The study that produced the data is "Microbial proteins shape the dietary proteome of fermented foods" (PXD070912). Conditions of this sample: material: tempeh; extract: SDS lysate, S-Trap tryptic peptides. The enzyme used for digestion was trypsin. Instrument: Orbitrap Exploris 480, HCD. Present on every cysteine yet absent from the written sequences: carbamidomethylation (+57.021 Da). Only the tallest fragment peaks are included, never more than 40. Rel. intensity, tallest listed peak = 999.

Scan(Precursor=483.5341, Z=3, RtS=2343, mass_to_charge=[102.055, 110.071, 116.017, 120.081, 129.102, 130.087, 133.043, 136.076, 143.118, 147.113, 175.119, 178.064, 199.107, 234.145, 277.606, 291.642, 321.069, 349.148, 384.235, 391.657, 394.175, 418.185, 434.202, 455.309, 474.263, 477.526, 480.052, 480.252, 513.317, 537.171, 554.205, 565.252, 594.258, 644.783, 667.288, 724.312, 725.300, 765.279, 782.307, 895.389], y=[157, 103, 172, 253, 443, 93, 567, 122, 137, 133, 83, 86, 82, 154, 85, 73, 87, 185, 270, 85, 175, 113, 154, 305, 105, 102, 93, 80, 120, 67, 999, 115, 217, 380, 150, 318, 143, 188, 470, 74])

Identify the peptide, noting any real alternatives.
  CTRFCGICCSK (0.99)

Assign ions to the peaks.
y4 554.205
a1 133.043
b6 782.307
y1-H2O 129.102
y10(2+) 644.783
y6 724.312
Imm-F 120.081
y9(2+) 594.258
b6-NH3 765.279
y3 394.175
y2 234.145
y5 667.288
y1 147.113
b4 565.252
b3 418.185
precursor-H2O(3+) 477.526
y1-NH3 130.087
internal CC 321.069
y4(2+) 277.606
b6(2+) 391.657
b7 895.389

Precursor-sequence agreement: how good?
From the calculated m/z, 483.5349, an error of -1.7 ppm follows.

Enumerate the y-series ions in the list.
y1, y2, y3, y4, y5, y6, y9 and y10.

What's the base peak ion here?
For m/z 554.205, the assignment is y4: the last 4 residues (CCSK), charge 1+.